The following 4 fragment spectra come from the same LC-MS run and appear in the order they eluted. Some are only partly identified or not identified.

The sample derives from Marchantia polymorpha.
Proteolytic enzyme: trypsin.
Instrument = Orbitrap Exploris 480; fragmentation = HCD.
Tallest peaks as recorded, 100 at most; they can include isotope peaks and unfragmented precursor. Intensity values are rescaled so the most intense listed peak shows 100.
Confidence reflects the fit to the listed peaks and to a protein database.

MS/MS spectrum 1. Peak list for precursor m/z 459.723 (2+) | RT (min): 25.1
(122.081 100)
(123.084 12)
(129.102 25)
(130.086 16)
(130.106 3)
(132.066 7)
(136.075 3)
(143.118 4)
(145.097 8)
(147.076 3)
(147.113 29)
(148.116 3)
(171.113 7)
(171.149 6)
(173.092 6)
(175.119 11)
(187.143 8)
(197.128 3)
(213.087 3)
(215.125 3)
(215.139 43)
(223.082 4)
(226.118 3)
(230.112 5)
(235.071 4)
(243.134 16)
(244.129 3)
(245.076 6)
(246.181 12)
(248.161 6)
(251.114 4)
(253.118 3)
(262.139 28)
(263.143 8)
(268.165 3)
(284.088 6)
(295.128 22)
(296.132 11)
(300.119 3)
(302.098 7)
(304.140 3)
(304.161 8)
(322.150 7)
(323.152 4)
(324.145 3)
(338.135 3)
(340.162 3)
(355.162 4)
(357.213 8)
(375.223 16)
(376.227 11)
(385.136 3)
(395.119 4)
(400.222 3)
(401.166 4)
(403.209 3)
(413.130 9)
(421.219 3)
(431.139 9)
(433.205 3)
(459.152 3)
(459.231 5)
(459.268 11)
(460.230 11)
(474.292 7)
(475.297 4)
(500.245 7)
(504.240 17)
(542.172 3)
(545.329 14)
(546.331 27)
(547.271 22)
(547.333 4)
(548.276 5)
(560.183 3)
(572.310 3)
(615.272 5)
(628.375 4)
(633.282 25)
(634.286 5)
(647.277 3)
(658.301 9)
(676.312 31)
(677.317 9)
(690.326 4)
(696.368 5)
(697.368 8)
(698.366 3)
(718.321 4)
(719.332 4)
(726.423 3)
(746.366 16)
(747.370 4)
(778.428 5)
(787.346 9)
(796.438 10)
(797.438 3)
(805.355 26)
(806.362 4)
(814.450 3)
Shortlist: {"LEEGDEVK": 0.90}
PTMs: none | Protein match: DNA gyrase subunit A, chloroplastic/mitochondrial (AXG93_3218s1270, A0A176WHT3) | Species: Marchantia polymorpha | Measured neutral mass: 917.431 Da
Fragment annotation: 147.113 is y1 +K, 246.181 is y2 +V, 375.223 is y3 +E, 547.271 is y5 +GD, 676.312 is y6 +E, 805.355 is y7 +E, 243.134 is b2 +LE, 129.102 is y1-H2O, 130.086 is y1-NH3, 357.213 is y3-H2O, 658.301 is y6-H2O, 787.346 is y7-H2O, 215.139 is a2, 284.088 is EGD-H2O internal, 302.098 is EGD internal, 401.166 is GDEV internal, 431.139 is EEGD internal, 130.106 is y1-H2O isotope, 148.116 is y1 isotope, 548.276 is y5 isotope, 677.317 is y6 isotope, 806.362 is y7 isotope

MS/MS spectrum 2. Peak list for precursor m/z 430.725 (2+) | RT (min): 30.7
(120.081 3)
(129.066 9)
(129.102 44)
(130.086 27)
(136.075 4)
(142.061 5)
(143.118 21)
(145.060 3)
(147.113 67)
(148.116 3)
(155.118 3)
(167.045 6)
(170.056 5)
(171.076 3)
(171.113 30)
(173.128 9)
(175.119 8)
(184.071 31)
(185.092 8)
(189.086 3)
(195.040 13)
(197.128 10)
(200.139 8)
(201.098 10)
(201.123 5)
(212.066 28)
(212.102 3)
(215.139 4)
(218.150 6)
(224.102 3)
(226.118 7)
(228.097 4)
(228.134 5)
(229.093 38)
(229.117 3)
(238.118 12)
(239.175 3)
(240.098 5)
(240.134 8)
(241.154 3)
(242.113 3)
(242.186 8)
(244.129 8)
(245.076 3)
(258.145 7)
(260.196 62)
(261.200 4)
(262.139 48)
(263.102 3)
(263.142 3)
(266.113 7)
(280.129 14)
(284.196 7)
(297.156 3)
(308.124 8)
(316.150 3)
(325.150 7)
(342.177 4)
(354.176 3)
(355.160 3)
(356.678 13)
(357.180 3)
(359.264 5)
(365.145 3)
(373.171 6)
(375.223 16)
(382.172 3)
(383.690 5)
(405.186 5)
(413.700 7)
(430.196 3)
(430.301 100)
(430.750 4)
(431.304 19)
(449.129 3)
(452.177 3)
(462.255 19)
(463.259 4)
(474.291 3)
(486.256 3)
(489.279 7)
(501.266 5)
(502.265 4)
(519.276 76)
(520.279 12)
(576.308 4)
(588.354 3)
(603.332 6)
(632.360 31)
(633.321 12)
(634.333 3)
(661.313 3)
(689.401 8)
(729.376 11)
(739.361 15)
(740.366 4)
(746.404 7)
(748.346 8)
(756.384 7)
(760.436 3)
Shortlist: {"NNLGSIDK": 0.99}
PTMs: none | Measured neutral mass: 859.435 Da
Fragment annotation: 147.113 is y1 +K, 262.139 is y2 +D, 375.223 is y3 +I, 462.255 is y4 +S, 519.276 is y5 +G, 632.360 is y6 +L, 746.404 is y7 +N, 229.093 is b2 +NN, 342.177 is b3 +L, 129.102 is y1-H2O, 130.086 is y1-NH3, 244.129 is y2-H2O, 501.266 is y5-H2O, 729.376 is y7-NH3, 212.066 is b2-NH3, 325.150 is b3-NH3, 382.172 is b4-NH3, 201.098 is a2, 143.118 is LG-CO internal, 145.060 is GS internal, 171.113 is LG internal, 173.128 is SI-CO internal, 200.139 is NL-CO internal, 201.123 is SI internal, 228.134 is NL internal, 229.117 is ID internal, 240.134 is LGS-H2O internal, 258.145 is LGS internal, 316.150 is SID internal, 373.171 is GSID internal, 148.116 is y1 isotope, 263.142 is y2 isotope, 463.259 is y4 isotope, 520.279 is y5 isotope

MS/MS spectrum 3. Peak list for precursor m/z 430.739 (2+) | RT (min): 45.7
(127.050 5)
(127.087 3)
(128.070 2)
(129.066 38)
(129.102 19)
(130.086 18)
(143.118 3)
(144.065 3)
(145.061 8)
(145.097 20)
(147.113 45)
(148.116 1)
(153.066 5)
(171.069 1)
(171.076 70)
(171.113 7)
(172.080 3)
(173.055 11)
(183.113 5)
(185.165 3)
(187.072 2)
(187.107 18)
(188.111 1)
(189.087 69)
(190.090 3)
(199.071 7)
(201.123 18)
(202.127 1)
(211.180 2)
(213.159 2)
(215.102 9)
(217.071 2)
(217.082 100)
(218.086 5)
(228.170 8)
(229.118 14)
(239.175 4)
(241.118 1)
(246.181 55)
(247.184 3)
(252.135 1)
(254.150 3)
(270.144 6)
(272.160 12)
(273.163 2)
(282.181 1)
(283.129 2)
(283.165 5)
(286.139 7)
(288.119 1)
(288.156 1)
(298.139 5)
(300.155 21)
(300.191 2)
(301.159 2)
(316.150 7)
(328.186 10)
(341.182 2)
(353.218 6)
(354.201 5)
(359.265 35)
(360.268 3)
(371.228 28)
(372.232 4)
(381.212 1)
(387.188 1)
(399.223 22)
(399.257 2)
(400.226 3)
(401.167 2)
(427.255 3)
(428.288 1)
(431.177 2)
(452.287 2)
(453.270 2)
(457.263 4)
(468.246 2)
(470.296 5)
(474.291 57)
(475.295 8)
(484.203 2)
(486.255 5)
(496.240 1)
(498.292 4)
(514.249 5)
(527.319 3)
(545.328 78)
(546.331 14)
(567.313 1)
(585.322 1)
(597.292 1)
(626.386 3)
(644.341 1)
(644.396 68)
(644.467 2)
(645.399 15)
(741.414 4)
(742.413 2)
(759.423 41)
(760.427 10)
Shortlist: none found
Measured neutral mass: 859.463 Da

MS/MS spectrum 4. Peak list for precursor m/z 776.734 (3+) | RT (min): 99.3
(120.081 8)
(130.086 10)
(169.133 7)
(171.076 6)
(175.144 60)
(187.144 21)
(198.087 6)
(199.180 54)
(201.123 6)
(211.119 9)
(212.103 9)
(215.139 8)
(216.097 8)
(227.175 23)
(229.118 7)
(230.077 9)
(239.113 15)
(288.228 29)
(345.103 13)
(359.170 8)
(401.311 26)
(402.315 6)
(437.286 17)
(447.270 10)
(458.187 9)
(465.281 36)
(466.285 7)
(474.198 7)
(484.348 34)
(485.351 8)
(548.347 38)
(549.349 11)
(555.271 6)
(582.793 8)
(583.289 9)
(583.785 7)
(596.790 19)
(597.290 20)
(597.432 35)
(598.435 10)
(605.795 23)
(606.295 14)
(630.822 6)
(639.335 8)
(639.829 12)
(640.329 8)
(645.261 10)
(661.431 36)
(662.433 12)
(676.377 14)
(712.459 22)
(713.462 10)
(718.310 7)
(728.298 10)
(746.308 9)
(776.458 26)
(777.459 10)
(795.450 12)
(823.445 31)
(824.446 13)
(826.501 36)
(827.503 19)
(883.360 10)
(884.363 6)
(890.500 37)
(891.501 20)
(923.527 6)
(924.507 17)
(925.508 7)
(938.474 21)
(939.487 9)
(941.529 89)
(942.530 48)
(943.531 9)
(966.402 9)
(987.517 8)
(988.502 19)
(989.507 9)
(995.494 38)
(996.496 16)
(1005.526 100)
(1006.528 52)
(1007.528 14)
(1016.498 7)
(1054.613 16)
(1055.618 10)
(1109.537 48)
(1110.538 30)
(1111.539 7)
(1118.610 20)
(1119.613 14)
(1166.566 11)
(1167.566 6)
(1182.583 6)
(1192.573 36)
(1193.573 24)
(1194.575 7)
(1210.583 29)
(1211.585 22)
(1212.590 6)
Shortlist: unassigned
Measured neutral mass: 2327.180 Da